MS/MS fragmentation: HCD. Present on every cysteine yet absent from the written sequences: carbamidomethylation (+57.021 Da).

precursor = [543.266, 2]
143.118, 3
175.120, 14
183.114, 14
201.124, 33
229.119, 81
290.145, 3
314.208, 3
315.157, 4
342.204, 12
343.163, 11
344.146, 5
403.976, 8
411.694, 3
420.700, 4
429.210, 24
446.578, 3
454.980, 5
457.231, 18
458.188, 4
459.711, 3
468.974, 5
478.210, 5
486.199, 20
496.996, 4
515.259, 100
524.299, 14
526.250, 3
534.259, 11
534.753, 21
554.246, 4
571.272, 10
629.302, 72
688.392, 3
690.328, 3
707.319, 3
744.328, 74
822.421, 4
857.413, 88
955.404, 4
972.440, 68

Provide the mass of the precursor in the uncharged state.
1084.517 Da, which is the difference m/z − 1.00728 multiplied by 2.

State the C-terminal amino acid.
Arginine (R).

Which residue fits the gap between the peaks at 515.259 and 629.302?
The step is 114.043; asparagine (N) has residue mass 114.043 and matches it.

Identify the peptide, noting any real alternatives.
IDLDNPQDR
Chance of being right: 0.99

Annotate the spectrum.
175.120: y1, 201.124: a2, 229.119: b2, 290.145: y2, 314.208: a3, 315.157: y5^2, 342.204: b3, 343.163: internal LDN, 344.146: internal DLD, 420.700: y7-NH3^2, 429.210: y7^2, 457.231: b4, 458.188: internal DLDN, 478.210: y8-NH3^2, 515.259: y4, 534.259: precursor-H2O^2, 534.753: precursor-NH3^2, 554.246: b5-NH3, 571.272: b5, 629.302: y5, 744.328: y6, 857.413: y7, 972.440: y8

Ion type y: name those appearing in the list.
y1, y2, y4, y5, y6, y7 and y8.

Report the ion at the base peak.
m/z 515.259 is due to y4, that is, the last 4 residues (PQDR), charge 1+.

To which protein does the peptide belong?
Signal transducer and activator of transcription 5A (STAT5A, P42229), residues 46 to 54.